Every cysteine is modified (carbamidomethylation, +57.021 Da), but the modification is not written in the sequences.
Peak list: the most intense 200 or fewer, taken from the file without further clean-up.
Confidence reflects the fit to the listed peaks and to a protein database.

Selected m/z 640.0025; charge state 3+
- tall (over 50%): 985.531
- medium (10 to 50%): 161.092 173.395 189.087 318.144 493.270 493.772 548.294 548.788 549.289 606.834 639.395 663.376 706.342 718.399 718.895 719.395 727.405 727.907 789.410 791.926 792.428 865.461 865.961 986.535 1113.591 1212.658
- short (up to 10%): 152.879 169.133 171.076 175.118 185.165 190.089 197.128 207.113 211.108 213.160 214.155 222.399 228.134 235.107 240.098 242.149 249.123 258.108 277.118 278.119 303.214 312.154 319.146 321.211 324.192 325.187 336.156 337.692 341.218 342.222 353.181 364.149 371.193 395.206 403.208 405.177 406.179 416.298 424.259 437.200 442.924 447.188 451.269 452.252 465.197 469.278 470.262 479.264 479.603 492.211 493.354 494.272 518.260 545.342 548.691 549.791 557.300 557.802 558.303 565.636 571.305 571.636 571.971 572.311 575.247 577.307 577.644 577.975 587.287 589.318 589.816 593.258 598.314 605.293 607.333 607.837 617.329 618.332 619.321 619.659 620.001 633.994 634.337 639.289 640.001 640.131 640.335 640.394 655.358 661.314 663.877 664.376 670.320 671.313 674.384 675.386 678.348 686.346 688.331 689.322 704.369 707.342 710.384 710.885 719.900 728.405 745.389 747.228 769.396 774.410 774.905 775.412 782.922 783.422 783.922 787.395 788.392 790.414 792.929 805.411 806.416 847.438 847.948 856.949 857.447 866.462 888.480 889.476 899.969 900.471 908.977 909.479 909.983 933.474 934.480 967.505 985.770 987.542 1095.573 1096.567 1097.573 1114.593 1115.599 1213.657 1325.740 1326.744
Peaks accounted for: y1 +R 175.118 | y2 +K 303.214 | y3 +L 416.298 | y4 +E 545.342 | y5 +E 674.384 | y5++ 337.692 | y6 +D 789.410 | y6++ 395.206 | y7 +V 888.480 | y8 +P 985.531 | y8++ 493.270 | y9 +Q 1113.591 | y9++ 557.300 | y10 +V 1212.658 | y10++ 606.834 | y11 +L 1325.740 | y11++ 663.376 | y12++ +Q 727.405 | y13++ +E 791.926 | y14++ +F 865.461 | y14+++ 577.307 | y15++ +S 908.977 | b2 +TS 189.087 | b3 +F 336.156 | b4 +E 465.197 | b5 +Q 593.258 | b6 +L 706.342 | b7 +V 805.411 | b8 +Q 933.474 | y9-H2O 1095.573 | y9-NH3 1096.567 | y9-H2O++ 548.294 | y9-NH3++ 548.788 | y10-NH3++ 598.314 | y12-H2O++ 718.399 | y12-NH3++ 718.895 | y13-H2O++ 782.922 | y14-NH3++ 856.949 | y15-H2O++ 899.969 | y15-NH3++ 900.471 | b2-H2O 171.076 | b3-H2O 318.144 | b4-H2O 447.188 | b5-H2O 575.247 | b6-H2O 688.331 | b6-NH3 689.322 | b7-H2O 787.395 | a2 161.092 | a6 678.348 | parent-H2O+++ 633.994 | parent+++ 640.001 | int PV-CO 169.133 | int LV-CO 185.165 | int PV 197.128 | int SF-CO 207.113 | int LV 213.160 | int QL-CO 214.155 | int VQ 228.134 | int SF 235.107 | int EQ-H2O 240.098 | int QL 242.149 | int FE-CO 249.123 | int EQ 258.108 | int FE 277.118 | int PVD 312.154 | int VQP 325.187 | int QLV 341.218 | int EQL-H2O 353.181 | int SFE 364.149 | int EQL 371.193 | int FEQ 405.177 | int VQPV 424.259 | int QLVQ 469.278 | int EQLV 470.262 | int SFEQ 492.211 | int FEQL 518.260 | b2 13C 190.089 | int FE 13C 278.119 | b3-H2O 13C 319.146 | int QLV 13C 342.222 | int FEQ 13C 406.179 | y8++ 13C 493.772 | y8++ 13C2 494.272 | y9-NH3++ 13C 549.289 | y9-NH3++ 13C2 549.791 | y9++ 13C 557.802 | y9++ 13C2 558.303 | y14+++ 13C 577.644 | y14+++ 13C2 577.975 | y10++ 13C 607.333 | y10++ 13C2 607.837 | parent+++ 13C 640.335 | y11++ 13C 663.877 | y11++ 13C2 664.376 | y5 13C 675.386 | b6 13C 707.342 | y12-NH3++ 13C 719.395 | y12-NH3++ 13C2 719.900 | y12++ 13C 727.907 | y12++ 13C2 728.405 | y13-H2O++ 13C 783.422 | y13-H2O++ 13C2 783.922 | b7-H2O 13C 788.392 | y6 13C 790.414 | y13++ 13C 792.428 | y13++ 13C2 792.929 | b7 13C 806.416 | y14-NH3++ 13C 857.447 | y14++ 13C 865.961 | y14++ 13C2 866.462 | y7 13C 889.476 | y15++ 13C 909.479 | y15++ 13C2 909.983 | b8 13C 934.480 | y8 13C 986.535 | y8 13C2 987.542 | y9-NH3 13C 1097.573 | y9 13C 1114.593 | y9 13C2 1115.599 | y10 13C 1213.657 | y11 13C 1326.744
ID: TSFEQLVQPVDEELKR (firm, 99%)
Chemical formula: C84H136N22O29
Calculated mass: 1916.9844 Da
Precursor error: +0.7 ppm
Source protein: DNA recombination protein RmuC (rmuC, A0A0D8FXR2)
Location: 113-128
Observed mass: 1916.986 Da
Stretches of unproven order: none

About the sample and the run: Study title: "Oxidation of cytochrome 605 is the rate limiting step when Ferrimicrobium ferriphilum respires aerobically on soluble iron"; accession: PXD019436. Species of origin: Ferrimicrobium acidiphilum DSM 19497. Sample conditions: run type: fraction series; strain: DSM 19497; material: cells; fraction: basic reverse phase fraction 08. Proteolytic enzyme: trypsin. Spectra from Orbitrap Fusion, fragmentation method HCD.